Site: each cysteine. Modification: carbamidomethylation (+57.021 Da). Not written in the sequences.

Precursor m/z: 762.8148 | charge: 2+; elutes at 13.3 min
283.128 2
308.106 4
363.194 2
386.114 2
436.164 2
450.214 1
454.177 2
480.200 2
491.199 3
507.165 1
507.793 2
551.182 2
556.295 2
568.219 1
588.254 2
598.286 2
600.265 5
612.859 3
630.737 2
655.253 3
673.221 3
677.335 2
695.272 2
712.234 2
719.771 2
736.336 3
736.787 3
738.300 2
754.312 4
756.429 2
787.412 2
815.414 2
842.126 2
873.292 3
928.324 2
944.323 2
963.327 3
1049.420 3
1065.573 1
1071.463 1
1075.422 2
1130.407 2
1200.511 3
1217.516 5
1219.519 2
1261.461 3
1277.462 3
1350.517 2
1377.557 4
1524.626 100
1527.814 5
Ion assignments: 363.194 = y3, 450.214 = y4, 677.335 = y6, 1217.516 = y10, 1377.557 = y11, 308.106 = b2, 551.182 = b4, 1075.422 = b8, 1277.462 = b10, 1071.463 = y9-17, 1200.511 = y10-17, 600.265 = y10-18^2, 944.323 = b7-18, 754.312 = precursor-17^2
Proposed peptide: FCENCHNISDTK
Estimated probability: 99%
PTMs: only the fixed ones
Calculated mass: 1523.6133 Da
Intensity explained: 18%
Cleavages seen: 7 of 11
Protein match: Recombination protein RecR (recR, A5FN24)
Residues: 57-68
Organism: Flavobacterium johnsoniae
Neutral mass: 1523.615 Da

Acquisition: Biological source: Flavobacterium johnsoniae. The proteins were cleaved with trypsin. The spectra were recorded on timsTOF Pro.